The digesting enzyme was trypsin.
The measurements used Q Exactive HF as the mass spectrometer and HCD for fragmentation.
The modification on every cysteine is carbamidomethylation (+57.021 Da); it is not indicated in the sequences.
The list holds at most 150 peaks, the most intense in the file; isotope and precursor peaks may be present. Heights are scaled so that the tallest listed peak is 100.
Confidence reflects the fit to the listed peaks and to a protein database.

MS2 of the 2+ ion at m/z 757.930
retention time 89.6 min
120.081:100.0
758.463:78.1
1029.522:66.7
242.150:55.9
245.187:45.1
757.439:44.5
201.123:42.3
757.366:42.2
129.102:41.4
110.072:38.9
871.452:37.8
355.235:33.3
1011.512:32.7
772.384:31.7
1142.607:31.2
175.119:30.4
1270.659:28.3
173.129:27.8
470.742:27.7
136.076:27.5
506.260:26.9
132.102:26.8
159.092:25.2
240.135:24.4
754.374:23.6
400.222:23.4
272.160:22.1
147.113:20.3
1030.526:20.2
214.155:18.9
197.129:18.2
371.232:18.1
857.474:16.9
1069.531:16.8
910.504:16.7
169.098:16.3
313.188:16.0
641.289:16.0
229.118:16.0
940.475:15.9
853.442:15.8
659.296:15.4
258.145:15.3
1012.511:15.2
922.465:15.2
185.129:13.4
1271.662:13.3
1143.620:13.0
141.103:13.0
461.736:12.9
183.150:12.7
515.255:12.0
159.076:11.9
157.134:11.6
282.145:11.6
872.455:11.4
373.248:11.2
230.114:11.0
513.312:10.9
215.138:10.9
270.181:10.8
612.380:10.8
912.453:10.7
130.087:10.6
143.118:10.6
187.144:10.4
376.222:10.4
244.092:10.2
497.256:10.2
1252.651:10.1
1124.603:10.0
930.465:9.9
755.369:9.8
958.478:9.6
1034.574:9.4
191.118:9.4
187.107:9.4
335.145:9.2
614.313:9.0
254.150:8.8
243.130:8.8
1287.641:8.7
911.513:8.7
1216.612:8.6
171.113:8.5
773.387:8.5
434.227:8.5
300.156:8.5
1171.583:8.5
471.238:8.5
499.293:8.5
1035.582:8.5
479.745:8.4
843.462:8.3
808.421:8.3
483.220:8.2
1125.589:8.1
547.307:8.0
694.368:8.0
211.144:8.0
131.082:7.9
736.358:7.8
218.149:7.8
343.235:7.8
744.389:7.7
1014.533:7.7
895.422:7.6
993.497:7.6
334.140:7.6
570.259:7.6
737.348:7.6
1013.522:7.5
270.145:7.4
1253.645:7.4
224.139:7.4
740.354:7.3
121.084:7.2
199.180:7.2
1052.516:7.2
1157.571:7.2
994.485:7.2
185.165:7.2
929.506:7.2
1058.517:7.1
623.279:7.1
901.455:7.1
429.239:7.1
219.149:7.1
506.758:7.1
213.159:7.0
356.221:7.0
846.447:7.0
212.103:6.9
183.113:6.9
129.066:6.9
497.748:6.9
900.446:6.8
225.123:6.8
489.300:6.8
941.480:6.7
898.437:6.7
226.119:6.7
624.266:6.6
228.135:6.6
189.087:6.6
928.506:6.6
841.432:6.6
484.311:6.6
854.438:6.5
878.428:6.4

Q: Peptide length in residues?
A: The peptide is 14 residues long.

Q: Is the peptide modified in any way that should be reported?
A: No modification to report.

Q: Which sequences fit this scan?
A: EKNESAIVSAIQIL, 0.99

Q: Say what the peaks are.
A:
* 132.102 = y1
* 240.135 = b2-H2O
* 245.187 = y2
* 254.150 = internal-SAI-H2O
* 258.145 = b2
* 272.160 = internal-SAI
* 313.188 = internal-AIQ
* 355.235 = y3-H2O
* 356.221 = y3-NH3
* 371.232 = internal-SAIV
* 373.248 = y3
* 400.222 = internal-SAIQ
* 470.742 = b9-H2O++
* 479.745 = b9++
* 483.220 = b4-H2O
* 506.260 = b10-H2O++
* 506.758 = b10-H2O++ M+1
* 641.289 = b6-H2O
* 659.296 = b6
* 744.389 = a7
* 754.374 = b7-H2O
* 772.384 = b7
* 773.387 = b7 M+1
* 843.462 = a8
* 853.442 = b8-H2O
* 854.438 = b8-H2O M+1
* 871.452 = b8
* 872.455 = b8 M+1
* 940.475 = b9-H2O
* 941.480 = b9-H2O M+1
* 958.478 = b9
* 1011.512 = b10-H2O
* 1012.511 = b10-H2O M+1
* 1013.522 = b10-H2O M+2
* 1014.533 = b10-H2O M+3
* 1029.522 = b10
* 1030.526 = b10 M+1
* 1124.603 = b11-H2O
* 1125.589 = b11-NH3
* 1142.607 = b11
* 1143.620 = b11 M+1
* 1252.651 = b12-H2O
* 1253.645 = b12-H2O M+1
* 1270.659 = b12
* 1271.662 = b12 M+1

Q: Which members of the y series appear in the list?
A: y1, y2 and y3.

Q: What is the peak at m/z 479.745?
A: Identity of m/z 479.745: b9++ - the first 9 residues (EKNESAIVS), charge 2+.

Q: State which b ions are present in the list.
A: b2, b6, b7, b8, b9, b10, b11 and b12.